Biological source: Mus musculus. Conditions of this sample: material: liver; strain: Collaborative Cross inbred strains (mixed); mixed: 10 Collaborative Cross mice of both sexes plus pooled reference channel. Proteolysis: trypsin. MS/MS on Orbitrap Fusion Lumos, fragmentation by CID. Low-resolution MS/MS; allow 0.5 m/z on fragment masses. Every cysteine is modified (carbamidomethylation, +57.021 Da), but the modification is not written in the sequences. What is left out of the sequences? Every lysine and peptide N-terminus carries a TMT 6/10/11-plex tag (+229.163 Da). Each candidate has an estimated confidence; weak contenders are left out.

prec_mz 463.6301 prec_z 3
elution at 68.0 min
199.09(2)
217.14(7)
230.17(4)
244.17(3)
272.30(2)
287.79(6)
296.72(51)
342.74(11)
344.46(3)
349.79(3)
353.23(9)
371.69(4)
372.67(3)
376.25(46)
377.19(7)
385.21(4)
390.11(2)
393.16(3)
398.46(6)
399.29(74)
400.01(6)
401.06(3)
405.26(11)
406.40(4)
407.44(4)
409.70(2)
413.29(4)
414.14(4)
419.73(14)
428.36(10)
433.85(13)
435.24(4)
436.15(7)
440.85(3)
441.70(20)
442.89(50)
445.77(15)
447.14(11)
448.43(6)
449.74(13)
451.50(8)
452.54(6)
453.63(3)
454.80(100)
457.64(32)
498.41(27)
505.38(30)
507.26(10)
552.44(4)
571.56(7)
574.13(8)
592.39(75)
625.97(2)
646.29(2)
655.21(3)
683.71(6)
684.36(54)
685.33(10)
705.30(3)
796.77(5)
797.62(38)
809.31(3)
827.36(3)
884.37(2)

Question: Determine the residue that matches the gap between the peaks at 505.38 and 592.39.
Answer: The gap equals 87.01 and corresponds to serine (S), which has a residue mass of 87.03.

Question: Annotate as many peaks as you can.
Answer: 376.25 is y1 +K, 505.38 is y2 +E, 592.39 is y3 +S, 296.72 is y3 2+, 353.23 is y4 2+ +I, 684.36 is b4, 342.74 is b4 2+, 797.62 is b5 +I, 399.29 is b5 2+, 442.89 is b6 2+ +S, 507.26 is b7 2+ +E, 433.85 is b6-H2O 2+, 498.41 is b7-H2O 2+, 457.64 is parent-H2O 3+, 377.19 is y1 13C, 685.33 is b4 13C

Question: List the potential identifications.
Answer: LVELISEK (confidence 85%); LVEIISEK (confidence 15%)
I/L variants: identical fragment masses.

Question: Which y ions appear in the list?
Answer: y1, y2, y3 and y4.

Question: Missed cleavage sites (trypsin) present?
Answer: Missed cleavages: none.